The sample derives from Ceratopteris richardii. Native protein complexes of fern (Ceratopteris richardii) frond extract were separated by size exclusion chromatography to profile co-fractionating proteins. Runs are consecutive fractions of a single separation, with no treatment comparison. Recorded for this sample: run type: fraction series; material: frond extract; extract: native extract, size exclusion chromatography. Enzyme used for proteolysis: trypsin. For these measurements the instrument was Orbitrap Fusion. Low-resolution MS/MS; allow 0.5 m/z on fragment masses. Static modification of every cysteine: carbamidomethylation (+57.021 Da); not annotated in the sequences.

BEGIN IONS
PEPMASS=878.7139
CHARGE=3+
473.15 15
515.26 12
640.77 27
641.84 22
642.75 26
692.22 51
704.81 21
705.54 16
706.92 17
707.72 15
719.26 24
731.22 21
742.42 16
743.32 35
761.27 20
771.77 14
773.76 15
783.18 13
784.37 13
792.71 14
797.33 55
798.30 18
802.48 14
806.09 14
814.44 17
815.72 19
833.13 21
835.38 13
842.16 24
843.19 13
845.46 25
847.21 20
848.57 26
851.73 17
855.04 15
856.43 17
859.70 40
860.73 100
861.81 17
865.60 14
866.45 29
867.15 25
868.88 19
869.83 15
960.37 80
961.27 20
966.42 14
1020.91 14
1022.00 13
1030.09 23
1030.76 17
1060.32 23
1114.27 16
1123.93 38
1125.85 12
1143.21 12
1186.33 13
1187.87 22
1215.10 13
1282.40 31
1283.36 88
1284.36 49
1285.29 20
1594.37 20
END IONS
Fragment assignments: 515.26 -> y5 | 692.22 -> y13++ | 719.26 -> y7 | 743.32 -> b13++ | 761.27 -> y14++ | 848.57 -> y8 | 960.37 -> y9-NH3 | 961.27 -> y9-NH3 isotope | 966.42 -> y17++ | 1030.76 -> y18++ | 1060.32 -> b19++ | 1123.93 -> y20++
Assignment: DGSESVQFTYHSFDGEEGFPGDVK (confidence 90%)
Chemical formula: C116H160N28O43
Monoisotopic mass: 2633.1194 Da
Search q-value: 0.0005
Source protein: Aldose 1-epimerase (KP509_35G044900, A0A8T2QEY3)
Position in protein: 153-176
Protein's organism: Ceratopteris richardii
Measured neutral mass: 2633.120 Da